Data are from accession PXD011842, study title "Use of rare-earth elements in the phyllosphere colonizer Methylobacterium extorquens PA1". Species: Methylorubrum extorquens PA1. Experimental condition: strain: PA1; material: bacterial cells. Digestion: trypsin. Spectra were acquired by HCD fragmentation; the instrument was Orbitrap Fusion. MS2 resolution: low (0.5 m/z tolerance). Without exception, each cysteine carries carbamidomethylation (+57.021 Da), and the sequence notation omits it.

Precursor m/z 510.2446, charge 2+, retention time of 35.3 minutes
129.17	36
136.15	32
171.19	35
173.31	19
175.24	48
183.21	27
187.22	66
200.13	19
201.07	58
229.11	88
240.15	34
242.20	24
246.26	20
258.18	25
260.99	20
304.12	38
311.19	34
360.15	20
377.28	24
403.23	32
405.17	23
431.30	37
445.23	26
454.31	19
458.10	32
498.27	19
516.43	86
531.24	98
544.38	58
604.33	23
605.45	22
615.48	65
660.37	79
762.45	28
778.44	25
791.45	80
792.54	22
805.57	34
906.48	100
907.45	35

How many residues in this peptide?
8 residues in total.

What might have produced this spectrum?
IDMEQVER (0.99)

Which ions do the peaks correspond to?
175.24 [y1], 201.07 [a2], 229.11 [b2], 304.12 [y2], 360.15 [b3], 403.23 [y3], 531.24 [y4], 660.37 [y5], 791.45 [y6], 792.54 [y6 isotope], 906.48 [y7], 907.45 [y7 isotope]

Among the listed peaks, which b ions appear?
b2 and b3.

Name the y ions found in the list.
y1, y2, y3, y4, y5, y6 and y7.